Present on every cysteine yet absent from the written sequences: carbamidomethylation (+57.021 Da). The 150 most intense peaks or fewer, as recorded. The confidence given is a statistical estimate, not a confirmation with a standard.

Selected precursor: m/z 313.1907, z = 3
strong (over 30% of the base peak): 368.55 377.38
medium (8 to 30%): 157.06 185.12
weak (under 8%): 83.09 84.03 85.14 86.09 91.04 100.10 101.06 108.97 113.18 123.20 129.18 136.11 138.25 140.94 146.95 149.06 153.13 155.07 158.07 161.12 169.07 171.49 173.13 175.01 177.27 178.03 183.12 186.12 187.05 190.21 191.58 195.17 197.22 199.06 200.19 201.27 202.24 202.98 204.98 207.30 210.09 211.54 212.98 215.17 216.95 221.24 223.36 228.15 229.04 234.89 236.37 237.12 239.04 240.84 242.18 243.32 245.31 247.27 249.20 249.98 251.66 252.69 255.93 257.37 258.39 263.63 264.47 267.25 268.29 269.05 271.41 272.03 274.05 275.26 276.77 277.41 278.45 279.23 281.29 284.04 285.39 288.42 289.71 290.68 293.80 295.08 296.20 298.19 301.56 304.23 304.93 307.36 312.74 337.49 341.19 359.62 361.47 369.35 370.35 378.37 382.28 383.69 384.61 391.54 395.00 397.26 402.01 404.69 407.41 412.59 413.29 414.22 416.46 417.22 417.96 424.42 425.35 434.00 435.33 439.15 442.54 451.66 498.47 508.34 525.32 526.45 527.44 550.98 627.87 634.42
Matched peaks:
mz,ion
86.09,immonium L/I
185.12,b2
368.55,y6-H2O^2
377.38,y6^2
413.29,y3
414.22,y3 isotope
434.00,y7^2
Sequence: ALQVITHR
Match probability: 0.99
Formula: C41H72N14O11
Backbone bonds with an ion: 3 of 7
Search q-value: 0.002
Precursor neutral mass: 936.550 Da
Order not shown by the fragments: Q3-I5, T6-R8

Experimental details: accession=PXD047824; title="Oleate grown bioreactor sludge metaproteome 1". Sample details: organism: bioreactor sludge microbial community; material: anaerobic bioreactor sludge; treatment: oleate (C18:1); medium: oleate; extract: SDS-PAGE gel fraction, trypsin digest; method: nanoLC-MS/MS, LTQ-Orbitrap. Proteins were proteolysed with trypsin. Ion dissociation was performed by CID. Expect fragment mass errors of up to 0.5 m/z.